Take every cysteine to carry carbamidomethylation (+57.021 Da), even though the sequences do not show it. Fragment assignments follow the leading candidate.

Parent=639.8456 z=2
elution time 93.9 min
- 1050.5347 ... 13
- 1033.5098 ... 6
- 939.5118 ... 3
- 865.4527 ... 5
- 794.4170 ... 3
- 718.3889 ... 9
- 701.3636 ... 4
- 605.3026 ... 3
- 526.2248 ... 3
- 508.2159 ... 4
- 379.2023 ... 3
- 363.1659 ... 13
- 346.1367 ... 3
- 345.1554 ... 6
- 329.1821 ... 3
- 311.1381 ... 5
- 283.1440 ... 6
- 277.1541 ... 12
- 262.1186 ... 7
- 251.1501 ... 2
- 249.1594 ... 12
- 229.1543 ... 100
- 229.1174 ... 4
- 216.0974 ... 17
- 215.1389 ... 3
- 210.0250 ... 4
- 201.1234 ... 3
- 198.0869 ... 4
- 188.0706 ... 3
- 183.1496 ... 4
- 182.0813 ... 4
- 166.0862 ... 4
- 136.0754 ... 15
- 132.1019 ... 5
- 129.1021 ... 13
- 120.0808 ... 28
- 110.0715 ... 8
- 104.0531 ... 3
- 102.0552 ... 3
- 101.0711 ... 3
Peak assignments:
  132.1019 y1 +L
  229.1543 y2 +P
  605.3026 b5
  718.3889 b6 +L
  865.4527 b7 +F
  1050.5347 b9 +GQ
  701.3636 b6-NH3
  1033.5098 b9-NH3
  198.0869 TN-H2O internal
  216.0974 TN internal
  262.1186 NF internal
  329.1821 TNL internal
  345.1554 NFT-H2O internal
  363.1659 NFT internal
  101.0711 imm(Q)
  120.0808 imm(F)
Suggested sequence: KNFTNLFGQPL
Conf.: very high
Theoretical neutral mass: 1277.6768 Da
Intensity explained: 64%
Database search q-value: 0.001
Source protein: Protein SCAI (SCAI, Q8N9R8)
Measured neutral mass: 1277.677 Da
Order not shown by the fragments: K1-N5, G8-Q9

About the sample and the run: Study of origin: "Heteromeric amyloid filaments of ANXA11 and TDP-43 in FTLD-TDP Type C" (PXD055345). The sample originates from Homo sapiens. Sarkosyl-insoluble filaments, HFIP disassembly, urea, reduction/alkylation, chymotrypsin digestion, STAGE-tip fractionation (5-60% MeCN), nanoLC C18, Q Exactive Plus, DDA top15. Sample conditions: material: prefrontal cortex, sarkosyl-insoluble filament extract; clinical group: FTLD-TDP type C; extract: sarkosyl-insoluble, chymotrypsin digest; fraction: 2. Cleaved with chymotrypsin. Spectra from Q Exactive Plus, fragmentation method HCD.